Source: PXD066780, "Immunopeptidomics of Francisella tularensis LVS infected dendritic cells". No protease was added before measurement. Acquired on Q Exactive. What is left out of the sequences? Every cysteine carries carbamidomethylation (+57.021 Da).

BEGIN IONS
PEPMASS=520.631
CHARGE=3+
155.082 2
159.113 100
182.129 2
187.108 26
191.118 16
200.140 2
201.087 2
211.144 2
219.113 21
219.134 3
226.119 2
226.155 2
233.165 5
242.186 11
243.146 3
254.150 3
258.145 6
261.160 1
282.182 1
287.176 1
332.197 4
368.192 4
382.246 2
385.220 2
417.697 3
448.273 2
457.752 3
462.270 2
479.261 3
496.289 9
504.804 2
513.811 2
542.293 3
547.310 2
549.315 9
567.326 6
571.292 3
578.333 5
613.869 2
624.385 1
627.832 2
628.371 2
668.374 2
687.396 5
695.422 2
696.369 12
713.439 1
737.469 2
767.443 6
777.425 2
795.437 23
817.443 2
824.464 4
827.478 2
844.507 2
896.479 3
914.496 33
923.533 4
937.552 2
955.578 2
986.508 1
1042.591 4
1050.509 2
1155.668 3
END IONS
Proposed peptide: SVAFIKPGVNKAEVT (0.99)
Intensity explained: 70%
From protein: SLAM family member 5 (Cd84, Q18PI6)
Measured neutral mass: 1558.871 Da
Stretches of unproven order: S1-V2, G8-N10, K11-E13, V14-T15
Ion assignments:
* 219.134 = y2+
* 547.310 = y5+
* 817.443 = y8+
* 914.496 = y9+
* 457.752 = y9++
* 1042.591 = y10+
* 1155.668 = y11+
* 687.396 = y13++
* 187.108 = b2+
* 258.145 = b3+
* 896.479 = y9-H2O+
* 159.113 = a2+
* 155.082 = internal-PG
* 191.118 = internal-AF-CO
* 200.140 = internal-KA
* 201.087 = internal-AE
* 219.113 = internal-AF
* 226.155 = internal-KP
* 233.165 = internal-FI-CO
* 242.186 = internal-IK
* 243.146 = internal-NK
* 254.150 = internal-PGV
* 261.160 = internal-FI
* 332.197 = internal-AFI
* 368.192 = internal-PGVN
* 382.246 = internal-KPGV
* 496.289 = internal-PGVNK
* 567.326 = internal-PGVNKA